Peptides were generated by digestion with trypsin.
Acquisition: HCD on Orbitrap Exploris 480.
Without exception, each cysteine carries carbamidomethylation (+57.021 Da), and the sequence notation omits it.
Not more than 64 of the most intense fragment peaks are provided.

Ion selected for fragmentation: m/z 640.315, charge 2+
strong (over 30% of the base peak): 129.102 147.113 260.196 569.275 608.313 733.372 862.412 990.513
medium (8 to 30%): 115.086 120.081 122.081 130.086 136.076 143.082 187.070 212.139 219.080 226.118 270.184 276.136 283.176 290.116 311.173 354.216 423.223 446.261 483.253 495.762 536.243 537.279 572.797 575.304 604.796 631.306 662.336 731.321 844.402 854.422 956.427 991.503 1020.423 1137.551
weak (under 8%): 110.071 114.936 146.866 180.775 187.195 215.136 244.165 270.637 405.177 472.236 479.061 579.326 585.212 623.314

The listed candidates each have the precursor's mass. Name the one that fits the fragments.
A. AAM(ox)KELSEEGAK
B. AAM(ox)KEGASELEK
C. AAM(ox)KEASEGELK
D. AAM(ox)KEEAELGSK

Choose C, AAM(ox)KEASEGELK. b and y ions matched in the spectrum: 10 for A, 10 for B, 15 for C and 10 for D.

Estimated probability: 0.99
Annotated peaks:
a2: 115.086
y1-H2O: 129.102
y1-NH3: 130.086
b2: 143.082
y1: 147.113
internal-EG: 187.070
internal-AM(ox): 219.080
b3-CH4SO: 226.118
y2: 260.196
internal-M(ox)K: 276.136
b3: 290.116
b4-CH4SO: 354.216
internal-M(ox)KE: 405.177
y4: 446.261
b5-CH4SO: 483.253
y9^2: 495.762
y10-CH4SO^2: 537.279
y10^2: 569.275
y11-CH4SO^2: 572.797
y5: 575.304
y11^2: 604.796
precursor-CH4SO^2: 608.313
precursor-H2O^2: 631.306
y6: 662.336
y7: 733.372
y8-H2O: 844.402
y8: 862.412
b10-CH4SO: 956.427
y9: 990.513
b10: 1020.423
y10: 1137.551